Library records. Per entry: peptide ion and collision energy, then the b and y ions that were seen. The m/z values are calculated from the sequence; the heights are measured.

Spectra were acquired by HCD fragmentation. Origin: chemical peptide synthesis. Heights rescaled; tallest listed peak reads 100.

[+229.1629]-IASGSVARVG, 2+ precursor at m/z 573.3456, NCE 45
645.368	100 <y7>
343.254	45 <b1>
803.437	44 <y9>
744.445	37 <b6>
558.345	30 <b4>
414.291	26 <b2>
501.323	21 <b3>
732.400	20 <y8>
486.295	19 <b8 2+>
815.482	16 <b7>
175.108	13 <y2>
331.209	10 <y3>
402.246	9 <y4>
588.346	6 <y6>

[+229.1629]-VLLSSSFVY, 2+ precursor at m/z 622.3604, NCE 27
963.571	100 <b7>
816.503	61 <b6>
281.150	17 <y2>
1062.640	16 <b8>
182.081	12 <y1>
555.407	10 <b3>
729.471	8 <b5>
642.439	6 <b4>
442.323	2 <b2>

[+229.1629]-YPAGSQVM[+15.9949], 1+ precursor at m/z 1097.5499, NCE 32
393.234	100 <b1>
833.435	75 <b6>
932.504	46 <b7>
705.324	37 <y7>
561.323	26 <b3>
618.345	18 <b4>
490.286	10 <b2>
166.053	5 <y1>
265.122	5 <y2>
537.234	3 <y5>

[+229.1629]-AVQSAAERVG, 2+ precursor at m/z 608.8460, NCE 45
301.207	100 <b1>
615.366	65 <b4>
331.209	61 <y3>
400.276	60 <b2>
686.403	60 <b5>
528.334	59 <b3>
757.441	39 <b6>
916.485	23 <y9>
886.483	21 <b7>
521.796	20 <b8 2+>
689.358	19 <y7>
817.416	15 <y8>
602.326	12 <y6>
175.108	11 <y2>
531.289	10 <y5>
460.251	9 <y4>

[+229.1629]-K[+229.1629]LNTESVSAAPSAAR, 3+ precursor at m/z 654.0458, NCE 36
566.342	100 <b6 2+>
522.826	82 <b5 2+>
659.393	64 <b8 2+>
694.911	49 <b9 2+>
615.877	48 <b7 2+>
501.278	42 <y5>
916.485	41 <y10>
175.119	33 <y1>
407.781	33 <b3 2+>
643.352	29 <y7>
572.315	24 <y6>
829.453	24 <y9>
458.305	21 <b4 2+>
1045.527	14 <y11>
294.218	13 <b1 2+>
350.760	11 <b2 2+>
893.509	11 <b14 2+>
1146.575	10 <y12>
1260.618	9 <y13>
1373.702	9 <y14>
251.143	7 <y5 2+>
587.428	6 <b1>
1131.677	5 <b6>
404.225	4 <y4>
814.555	4 <b3>
822.472	4 <b12 2+>
1044.645	4 <b5>
246.156	3 <y2>
317.193	3 <y3>
700.512	3 <b2>
857.991	2 <b13 2+>
1230.746	2 <b7>
1459.852	2 <b10>
1317.778	1 <b8>

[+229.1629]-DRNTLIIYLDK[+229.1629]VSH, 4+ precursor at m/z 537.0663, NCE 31
664.063	100 <b13 3+>
156.077	92 <y1>
635.052	77 <b12 3+>
602.029	69 <b11 3+>
243.109	38 <y2>
528.324	38 <b7 2+>
609.856	23 <b8 2+>
471.782	15 <b6 2+>
723.911	15 <b10 2+>
350.221	8 <y4 2+>

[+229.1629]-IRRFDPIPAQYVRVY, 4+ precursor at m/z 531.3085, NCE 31
459.280	100 <b5 2+>
564.348	66 <b7 2+>
699.382	61 <y5>
306.522	55 <b5 3+>
648.393	53 <b9 2+>
376.568	38 <b7 3+>
536.319	35 <y4>
408.919	31 <b8 3+>
432.598	27 <b9 3+>
712.422	25 <b10 2+>
827.441	22 <y6>
475.284	19 <b10 3+>
437.251	14 <y3>
338.873	13 <b6 3+>
498.269	12 <y8 2+>
995.531	10 <y8>
507.806	8 <b6 2+>
898.478	8 <y7>
182.081	6 <y1>
612.874	4 <b8 2+>
350.195	3 <y5 2+>
614.695	3 <b13 3+>
328.232	2 <b3 2+>
647.718	2 <b14 3+>
793.954	2 <b11 2+>
917.552	2 <b5>
1205.668	2 <y10>
281.150	1 <y2>
401.766	1 <b4 2+>
414.224	1 <y6 2+>
812.436	1 <y13 2+>

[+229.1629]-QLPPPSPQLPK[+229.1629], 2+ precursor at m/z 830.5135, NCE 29
471.313	100 <b2>
358.229	55 <b1>
595.361	47 <y9 2+>
473.328	45 <y2>
1189.714	37 <y9>
546.834	18 <y8 2+>
811.524	16 <y5>
1092.661	15 <y8>
568.366	10 <b3>
995.609	9 <y7>
849.503	6 <b6>
586.413	5 <y3>
651.903	4 <y10 2+>
1187.699	4 <b9>
376.276	3 <y1>
406.266	3 <y5 2+>
898.556	3 <y6>
498.308	2 <y7 2+>
1074.615	2 <b8>
1302.798	2 <y10>
665.418	1 <b4>